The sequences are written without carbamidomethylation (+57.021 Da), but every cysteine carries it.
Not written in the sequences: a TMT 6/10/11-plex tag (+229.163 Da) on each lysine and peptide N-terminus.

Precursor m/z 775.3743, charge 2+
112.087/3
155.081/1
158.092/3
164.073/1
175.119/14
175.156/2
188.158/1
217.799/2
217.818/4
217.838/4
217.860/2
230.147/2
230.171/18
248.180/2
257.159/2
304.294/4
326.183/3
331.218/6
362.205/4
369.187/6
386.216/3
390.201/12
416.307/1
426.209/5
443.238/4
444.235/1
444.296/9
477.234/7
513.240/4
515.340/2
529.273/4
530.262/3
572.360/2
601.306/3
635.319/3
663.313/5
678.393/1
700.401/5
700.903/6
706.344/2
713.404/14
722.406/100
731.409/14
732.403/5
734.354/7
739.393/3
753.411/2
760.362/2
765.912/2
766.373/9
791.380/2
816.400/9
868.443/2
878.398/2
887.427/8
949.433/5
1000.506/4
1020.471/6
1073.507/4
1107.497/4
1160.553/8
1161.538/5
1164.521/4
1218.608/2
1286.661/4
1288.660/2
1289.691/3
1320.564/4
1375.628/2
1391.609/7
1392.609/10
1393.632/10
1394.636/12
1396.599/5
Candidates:
1) CSWAGSAASGPGGR | firm
Theoretical neutral mass: 1548.7306 Da
Error: +2.2 ppm
Bonds covered: 11 of 13
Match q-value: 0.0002
From protein: MAP7 domain-containing protein 2 (Map7d2, D4A4L4)
Position in protein: 151-164
Neutral mass: 1548.734 Da
Assigned peaks: tag ion (230.171) | y1 (175.119) | b1 (390.201) | prec-H2O++ (766.373) | y10 (816.400) | y13 (1160.553) | y11 (887.427) | b2 (477.234) | b4 (734.354) | b8 (1020.471) | y4-NH3 (369.187) | b3 (663.313) | b7 (949.433) | y5-NH3 (426.209) | b10 (1164.521) | a1 (362.205) | y6-NH3 (513.240) | y12 (1073.507) | y5 (443.238) | b9 (1107.497) | immonium R-NH3 (112.087) | y1-NH3 (158.092) | y6 (530.262) | y7 (601.306) | a3 (635.319) | y4 (386.216) | b6 (878.398) | b13 (1375.628) | b5 (791.380)

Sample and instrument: The specimen is from Rattus norvegicus. Experimental condition: material: adenohypophysis; multiplexed conditions: negative control and GnRH (gonadorelin) treated. The proteins were cleaved with trypsin. The instrument in this experiment was Q Exactive HF; ions were fragmented by HCD.